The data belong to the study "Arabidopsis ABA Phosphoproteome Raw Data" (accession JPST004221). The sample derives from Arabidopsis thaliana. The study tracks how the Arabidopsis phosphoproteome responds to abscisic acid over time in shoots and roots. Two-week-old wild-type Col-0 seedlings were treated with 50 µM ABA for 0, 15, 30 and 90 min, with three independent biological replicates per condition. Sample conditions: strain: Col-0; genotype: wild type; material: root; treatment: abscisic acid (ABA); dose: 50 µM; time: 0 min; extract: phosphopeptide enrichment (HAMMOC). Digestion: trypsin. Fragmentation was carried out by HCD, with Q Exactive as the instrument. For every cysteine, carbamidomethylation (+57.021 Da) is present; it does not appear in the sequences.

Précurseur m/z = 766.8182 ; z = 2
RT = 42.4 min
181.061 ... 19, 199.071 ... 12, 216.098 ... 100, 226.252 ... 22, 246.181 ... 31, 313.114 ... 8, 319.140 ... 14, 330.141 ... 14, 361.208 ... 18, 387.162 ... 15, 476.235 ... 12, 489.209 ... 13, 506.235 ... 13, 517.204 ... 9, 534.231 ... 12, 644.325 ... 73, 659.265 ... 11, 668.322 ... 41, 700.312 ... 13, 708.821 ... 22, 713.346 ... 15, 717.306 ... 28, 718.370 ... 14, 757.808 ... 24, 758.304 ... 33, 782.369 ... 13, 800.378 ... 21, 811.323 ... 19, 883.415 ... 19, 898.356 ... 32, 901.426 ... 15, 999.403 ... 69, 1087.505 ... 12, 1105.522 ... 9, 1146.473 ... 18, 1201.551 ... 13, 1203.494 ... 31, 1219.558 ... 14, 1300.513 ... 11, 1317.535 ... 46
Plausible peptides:
  SQNGFTSS(ph)PADDVK: 0.99
PTMs: phosphorylation on S8
Chemical formula: C60H94N17O28P
Monoisotopic mass: 1531.6192 Da
Cleavages seen: 10 of 13
Peak labels: 216.10 = b(2), 644.33 = y(6), 999.40 = y(9), 1317.54 = y(12), 758.30 = parent-NH3++, 898.36 = y(8), 1203.49 = y(11), 246.18 = y(2), 757.81 = parent-H2O++, 800.38 = y(8)-H3PO4, 811.32 = y(7), 1146.47 = y(10), 361.21 = y(3), 713.35 = y(7)-H3PO4, 901.43 = y(9)-H3PO4, 387.16 = b(4), 319.14 = NGF internal, 330.14 = b(3), 1219.56 = y(12)-H3PO4, 506.24 = a(5), 476.24 = y(4), 199.07 = b(2)-NH3, 534.23 = b(5), 1300.51 = y(12)-NH3, 1105.52 = y(11)-H3PO4, 517.20 = b(5)-NH3, 313.11 = b(3)-NH3